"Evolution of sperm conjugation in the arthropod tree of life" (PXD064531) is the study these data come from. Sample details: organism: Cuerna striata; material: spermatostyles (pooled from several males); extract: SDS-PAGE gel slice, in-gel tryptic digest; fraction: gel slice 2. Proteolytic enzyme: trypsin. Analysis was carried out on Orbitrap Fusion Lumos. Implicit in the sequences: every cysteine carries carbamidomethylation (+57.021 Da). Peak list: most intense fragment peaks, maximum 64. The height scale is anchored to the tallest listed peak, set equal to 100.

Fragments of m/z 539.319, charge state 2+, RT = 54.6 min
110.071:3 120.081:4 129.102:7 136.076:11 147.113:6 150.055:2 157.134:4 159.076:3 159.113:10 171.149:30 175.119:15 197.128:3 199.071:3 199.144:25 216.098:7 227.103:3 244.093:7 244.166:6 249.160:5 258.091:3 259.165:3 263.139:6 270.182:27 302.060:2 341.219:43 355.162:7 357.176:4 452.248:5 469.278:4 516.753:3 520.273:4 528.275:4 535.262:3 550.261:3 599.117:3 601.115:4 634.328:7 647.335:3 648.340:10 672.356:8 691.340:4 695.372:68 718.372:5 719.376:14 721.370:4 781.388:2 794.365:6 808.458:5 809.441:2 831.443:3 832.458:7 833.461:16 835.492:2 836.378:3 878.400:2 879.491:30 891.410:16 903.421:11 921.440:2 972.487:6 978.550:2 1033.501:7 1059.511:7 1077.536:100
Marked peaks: 147.113 = y1 | 244.166 = y2 | 341.219 = y3 | 469.278 = y4 | 695.372 = y6 | 808.458 = y7 | 879.491 = y8 | 199.144 = b2 | 270.182 = b3 | 129.102 = y1-H2O | 452.248 = y4-NH3 | 171.149 = a2 | 355.162 = PEQ internal
Proposed sequence: VVALPEQPPK [very strong]
Molecular formula: C50H84N12O14
Calculated mass: 1076.6230 Da
Cleavages seen: 7 of 9
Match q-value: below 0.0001
Observed mass: 1076.623 Da
Order not fixed by the main ion series: P5-E6